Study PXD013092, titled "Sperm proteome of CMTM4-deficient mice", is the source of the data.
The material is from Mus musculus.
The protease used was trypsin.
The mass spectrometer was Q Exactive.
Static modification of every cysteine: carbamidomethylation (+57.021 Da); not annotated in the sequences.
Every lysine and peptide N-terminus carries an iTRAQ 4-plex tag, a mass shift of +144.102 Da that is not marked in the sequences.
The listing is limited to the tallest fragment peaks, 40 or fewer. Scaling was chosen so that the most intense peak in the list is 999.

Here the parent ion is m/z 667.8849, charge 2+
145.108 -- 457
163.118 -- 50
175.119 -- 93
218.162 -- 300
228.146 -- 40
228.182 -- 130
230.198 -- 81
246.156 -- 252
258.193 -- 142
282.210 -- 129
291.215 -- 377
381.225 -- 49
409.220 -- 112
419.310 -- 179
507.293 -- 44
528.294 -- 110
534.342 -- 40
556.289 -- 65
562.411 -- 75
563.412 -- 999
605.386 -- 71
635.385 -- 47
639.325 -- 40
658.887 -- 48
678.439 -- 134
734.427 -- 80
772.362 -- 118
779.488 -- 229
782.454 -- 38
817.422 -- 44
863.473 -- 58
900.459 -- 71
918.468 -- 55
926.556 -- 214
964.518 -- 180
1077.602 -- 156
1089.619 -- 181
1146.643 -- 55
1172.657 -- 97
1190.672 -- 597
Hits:
  TYFTDKK: 99%
Mods: only the fixed ones
Elemental formula: C54[13C]9H99N12[15N]3O16
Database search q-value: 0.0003
From protein: Calnexin (Canx, P35564)
Precursor neutral mass: 1333.755 Da
What each peak is: 145.11 is tag ion, 218.16 is a1, 246.16 is b1, 291.22 is y1, 381.23 is a2, 409.22 is b2, 528.29 is a3, 556.29 is b3, 563.41 is y2, 639.33 is b4-H2O, 658.89 is prec-H2O^2+, 678.44 is y3, 772.36 is b5, 779.49 is y4, 926.56 is y5, 1089.62 is y6